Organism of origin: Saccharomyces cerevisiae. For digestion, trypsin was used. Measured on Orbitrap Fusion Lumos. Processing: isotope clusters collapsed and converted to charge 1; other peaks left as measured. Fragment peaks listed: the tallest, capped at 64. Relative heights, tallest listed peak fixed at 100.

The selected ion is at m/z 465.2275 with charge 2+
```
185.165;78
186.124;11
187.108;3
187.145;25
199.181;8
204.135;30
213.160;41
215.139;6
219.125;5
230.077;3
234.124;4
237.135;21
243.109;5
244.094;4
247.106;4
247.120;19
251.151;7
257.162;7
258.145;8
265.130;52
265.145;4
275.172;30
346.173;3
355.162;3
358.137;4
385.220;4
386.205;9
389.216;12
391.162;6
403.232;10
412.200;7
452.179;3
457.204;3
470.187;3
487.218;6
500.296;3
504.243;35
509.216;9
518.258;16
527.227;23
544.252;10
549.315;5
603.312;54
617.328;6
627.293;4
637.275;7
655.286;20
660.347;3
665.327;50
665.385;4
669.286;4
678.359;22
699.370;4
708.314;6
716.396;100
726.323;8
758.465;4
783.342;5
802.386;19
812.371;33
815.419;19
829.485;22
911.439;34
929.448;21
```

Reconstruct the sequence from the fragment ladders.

In neutral form, the 2+ precursor at m/z 465.2275 has a mass of 928.440 Da.

The y ions, taken from the C-terminus, build up from water plus a proton (19.018):
y2 204.135: +185.117 = a mass that would fit G + K
y3 275.172: +71.037 = A
y4 403.232: +128.060 = Q
y5 518.258: +115.026 = D
y6 665.327: +147.069 = F
y7 802.386: +137.059 = H
Interval from the last y ion to the full peptide (MH+): 127.06 = V with the terminal +27.99

b series (read from the N-terminus; start 1.007, a proton):
b2 265.130: +264.123 = a mass that would fit T + Y
b3 412.200: +147.070 = F
b4 527.227: +115.027 = D
b5 655.286: +128.059 = Q
b6 726.323: +71.037 = A
b7 783.342: +57.019 = G
Mass difference, last b ion to MH+ minus H2O: 128.10 = K

For the matched peptide, (+27.99)-VHFDQAGK, the calculated mass is 928.440 Da.

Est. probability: 90%
Matched peaks:
  186.12 y2-H2O
  187.11 y2-NH3
  204.14 y2
  237.14 a2
  247.12 b2-H2O
  257.16 y3-H2O
  258.15 y3-NH3
  265.13 b2
  275.17 y3
  385.22 y4-H2O
  386.21 y4-NH3
  391.16 int FDQ
  403.23 y4
  412.20 b3
  509.22 b4-H2O
  518.26 y5
  527.23 b4
  627.29 a5
  637.28 b5-H2O
  655.29 b5
  665.33 y6
  708.31 b6-H2O
  726.32 b6
  783.34 b7
  802.39 y7
  929.45 precursor